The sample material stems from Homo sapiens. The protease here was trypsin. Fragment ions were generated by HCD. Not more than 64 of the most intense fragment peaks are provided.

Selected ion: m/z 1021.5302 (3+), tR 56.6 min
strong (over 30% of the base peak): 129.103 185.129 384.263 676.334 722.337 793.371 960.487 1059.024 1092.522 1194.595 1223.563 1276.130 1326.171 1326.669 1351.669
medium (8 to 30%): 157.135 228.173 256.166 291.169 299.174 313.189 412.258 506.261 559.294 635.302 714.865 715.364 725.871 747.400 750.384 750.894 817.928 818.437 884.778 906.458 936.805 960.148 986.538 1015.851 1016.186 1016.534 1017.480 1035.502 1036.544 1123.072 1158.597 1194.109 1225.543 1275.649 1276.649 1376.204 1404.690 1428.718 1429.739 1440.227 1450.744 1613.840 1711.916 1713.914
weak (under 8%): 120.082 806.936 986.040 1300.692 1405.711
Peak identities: 1092.52 y11, 1223.56 y12, 1326.67 y25^2 iso1, 1351.67 y13, 129.10 y1-H2O, 676.33 y13^2, 793.37 y8, 384.26 a5, 1059.02 y20^2, 722.34 y7, 185.13 b2, 1326.17 y25^2, 412.26 b5, 506.26 y5, 1158.60 y22^2, 906.46 y9, 313.19 b4, 157.14 a2, 818.44 b9, 291.17 y3, 1428.72 b14, 1123.07 y21^2, 1194.11 y23^2, 1275.65 y24^2, 1016.19 p-NH3^3 iso1, 986.54 b11-NH3, 1711.92 b17, 1017.48 y10-H2O, 725.87 y14^2, 1450.74 y14, 1035.50 y10, 750.38 b15^2, 228.17 a3, 747.40 b8, 256.17 b3, 817.93 y16^2, 960.15 y28^3, 715.36 b14^2 iso1, 635.30 y6, 1015.85 p-NH3^3, 714.87 b14^2, 806.94 b16^2, 120.08 Imm-F, 986.04 b19^2
Shortlist: {"ALAGVTYAAKGYFDALVKMGELASESQGSK": "99%"}
Elemental formula: C136H216N34O44S; Monoisotopic mass: 3061.5430 Da; Error: +8.4 ppm; Share of listed intensity explained: 75%; Bonds covered: 22 of 29; Protein's organism: Homo sapiens; Neutral mass: 3061.569 Da; Order not shown by the fragments: A1-L2, G11-D14, S26-Q27, G28-K30